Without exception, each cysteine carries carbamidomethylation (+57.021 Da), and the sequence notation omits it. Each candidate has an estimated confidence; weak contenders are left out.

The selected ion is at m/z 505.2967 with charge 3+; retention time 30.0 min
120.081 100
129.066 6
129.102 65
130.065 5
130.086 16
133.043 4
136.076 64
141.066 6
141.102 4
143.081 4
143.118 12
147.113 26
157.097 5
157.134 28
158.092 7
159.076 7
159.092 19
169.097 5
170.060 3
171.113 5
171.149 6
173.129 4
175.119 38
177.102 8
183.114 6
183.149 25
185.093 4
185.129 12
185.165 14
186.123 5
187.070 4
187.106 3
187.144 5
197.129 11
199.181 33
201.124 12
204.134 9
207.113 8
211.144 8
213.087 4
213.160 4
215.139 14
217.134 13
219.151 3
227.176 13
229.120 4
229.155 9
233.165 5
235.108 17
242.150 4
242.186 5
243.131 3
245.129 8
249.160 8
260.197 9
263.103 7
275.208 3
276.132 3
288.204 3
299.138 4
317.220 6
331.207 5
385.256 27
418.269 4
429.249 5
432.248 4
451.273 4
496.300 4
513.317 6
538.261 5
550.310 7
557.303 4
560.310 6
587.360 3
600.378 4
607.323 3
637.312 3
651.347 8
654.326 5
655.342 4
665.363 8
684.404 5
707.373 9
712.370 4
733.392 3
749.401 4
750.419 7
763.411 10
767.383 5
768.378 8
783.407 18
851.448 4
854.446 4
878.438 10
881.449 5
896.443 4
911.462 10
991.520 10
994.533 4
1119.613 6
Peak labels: 175.119 y1 +R; 288.204 y2 +L; 385.256 y3 +P; 513.317 y4 +Q; 763.411 y6 +SY; 878.438 y7 +D; 991.520 y8 +L; 1119.613 y9 +K; 560.310 y9++; 185.129 b2 +LA; 158.092 y1-NH3; 157.134 a2; 136.076 imm(Y)
First choice: LAPIKLDSYQPLR
Conf.: 0.99
Mods: none; Share of listed intensity explained: 23%; Bond coverage: 9 of 12; Measured neutral mass: 1512.868 Da; Order taken from the database: L1-A2, P3-I4, S8-Y9
Likely co-fragmented peptide: VGFFQGDIK, 2+, precursor 505.77. Ions: 147.113 y1; 157.097 b2; 260.197 y2; 432.248 y4; 707.373 y6; 854.446 y7; 911.462 y8

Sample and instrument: The peptides come from proteins digested with trypsin. Fragment spectra were generated by HCD and measured on Q Exactive HF.